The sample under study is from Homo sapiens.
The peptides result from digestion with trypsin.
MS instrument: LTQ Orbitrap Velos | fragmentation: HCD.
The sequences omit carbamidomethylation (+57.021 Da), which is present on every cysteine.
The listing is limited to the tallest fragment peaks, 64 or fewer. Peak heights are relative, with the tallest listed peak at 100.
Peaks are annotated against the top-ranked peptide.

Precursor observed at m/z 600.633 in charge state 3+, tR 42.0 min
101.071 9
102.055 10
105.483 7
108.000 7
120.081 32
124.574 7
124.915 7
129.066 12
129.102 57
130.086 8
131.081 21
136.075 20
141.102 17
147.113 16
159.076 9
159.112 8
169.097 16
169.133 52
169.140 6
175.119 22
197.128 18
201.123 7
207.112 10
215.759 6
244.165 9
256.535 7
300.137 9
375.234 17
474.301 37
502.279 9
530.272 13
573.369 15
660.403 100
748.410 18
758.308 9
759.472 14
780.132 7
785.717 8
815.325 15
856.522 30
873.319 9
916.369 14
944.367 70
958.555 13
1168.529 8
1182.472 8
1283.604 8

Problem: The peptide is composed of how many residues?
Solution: A total of 18 residues.

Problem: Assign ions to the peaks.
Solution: 175.12 -> y1+ +R, 375.23 -> y3+ +TV, 474.30 -> y4+ +V, 573.37 -> y5+ +V, 660.40 -> y6+ +S, 759.47 -> y7+ +V, 856.52 -> y8+ +P, 129.07 -> b2+ +AG, 758.31 -> b8+, 815.33 -> b9+ +G, 944.37 -> b10+ +E, 101.07 -> a2+, 916.37 -> a10+, 169.13 -> internal-PV-CO, 197.13 -> internal-PV, 201.12 -> internal-VT, 102.06 -> Imm-E

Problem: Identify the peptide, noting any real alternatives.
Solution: AGGEDRGDGEPVSVVTVR - 99%

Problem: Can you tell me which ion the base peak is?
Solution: The m/z 660.403 peak is y6+, meaning the last 6 residues (SVVTVR), charge 1+.

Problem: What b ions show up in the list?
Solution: b2, b8, b9 and b10.

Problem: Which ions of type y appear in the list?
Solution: y1, y3, y4, y5, y6, y7 and y8.

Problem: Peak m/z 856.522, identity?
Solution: Ion y8+ is the peak at m/z 856.522: the last 8 residues (PVSVVTVR), charge 1+.